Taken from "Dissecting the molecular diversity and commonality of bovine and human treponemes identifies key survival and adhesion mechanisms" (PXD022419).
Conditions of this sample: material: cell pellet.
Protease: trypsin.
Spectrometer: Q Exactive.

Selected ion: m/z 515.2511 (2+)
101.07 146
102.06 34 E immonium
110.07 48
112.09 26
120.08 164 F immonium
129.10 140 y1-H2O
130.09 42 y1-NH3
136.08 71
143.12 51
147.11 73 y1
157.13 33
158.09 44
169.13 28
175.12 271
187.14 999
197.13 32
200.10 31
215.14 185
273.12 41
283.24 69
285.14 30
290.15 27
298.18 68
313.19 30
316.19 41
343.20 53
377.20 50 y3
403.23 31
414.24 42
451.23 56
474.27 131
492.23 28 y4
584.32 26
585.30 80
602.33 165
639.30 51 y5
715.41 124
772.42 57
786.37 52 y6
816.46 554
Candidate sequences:
1) GSVFFDTEK, 90%
Mods: none; Calculated mass: 1028.4815 Da; Precursor error: +6.0 ppm; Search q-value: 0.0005; Protein: Uncharacterized protein (FUT82_10835, A0A0B7GUN6); Residues: 12-20; Measured neutral mass: 1028.488 Da; Residues whose order the peaks leave open: G1-V3, T7-E8
Looks chimeric with: TITLQAIDR [z=2] - y1 175.12, b2 215.14, y2 290.15, b3 316.19, y3 403.23, y4 474.27, y5 602.33, y6 715.41, y7 816.46